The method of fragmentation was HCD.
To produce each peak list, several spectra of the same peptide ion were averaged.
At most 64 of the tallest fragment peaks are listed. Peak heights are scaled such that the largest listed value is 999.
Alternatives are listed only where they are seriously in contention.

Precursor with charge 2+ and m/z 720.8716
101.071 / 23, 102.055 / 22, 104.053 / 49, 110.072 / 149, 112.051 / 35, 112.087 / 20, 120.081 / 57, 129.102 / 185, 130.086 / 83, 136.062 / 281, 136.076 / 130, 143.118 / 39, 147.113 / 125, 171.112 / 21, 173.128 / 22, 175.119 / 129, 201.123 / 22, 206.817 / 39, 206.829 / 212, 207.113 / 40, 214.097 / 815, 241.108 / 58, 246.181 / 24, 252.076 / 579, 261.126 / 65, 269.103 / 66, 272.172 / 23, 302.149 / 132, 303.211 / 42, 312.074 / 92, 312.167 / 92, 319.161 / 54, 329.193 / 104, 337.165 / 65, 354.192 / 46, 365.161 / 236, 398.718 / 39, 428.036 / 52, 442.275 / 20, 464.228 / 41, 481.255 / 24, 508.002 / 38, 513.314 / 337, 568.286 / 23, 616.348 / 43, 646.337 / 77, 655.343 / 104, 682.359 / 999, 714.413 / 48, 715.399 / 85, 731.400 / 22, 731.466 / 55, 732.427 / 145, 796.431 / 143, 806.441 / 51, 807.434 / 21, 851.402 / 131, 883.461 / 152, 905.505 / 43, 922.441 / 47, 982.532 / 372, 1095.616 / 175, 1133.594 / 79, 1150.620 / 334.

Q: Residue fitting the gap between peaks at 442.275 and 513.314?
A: Peak-to-peak difference 71.039; matches alanine (A), residue mass 71.037.

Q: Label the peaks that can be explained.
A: immonium H at 110.072 | immonium R-NH3 at 112.087 | y1 at 175.119 | y3-NH3 at 312.167 | y3 at 329.193 | y8++ at 398.718 | y4 at 442.275 | y5 at 513.314 | y8 at 796.431 | y9 at 883.461 | y10 at 982.532 | y11 at 1095.616

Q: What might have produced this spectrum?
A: KH[+79.9663]LVSPADALPGR (99%)

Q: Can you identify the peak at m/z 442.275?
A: That's y4 at m/z 442.275, in other words the last 4 residues (LPGR), charge 1+.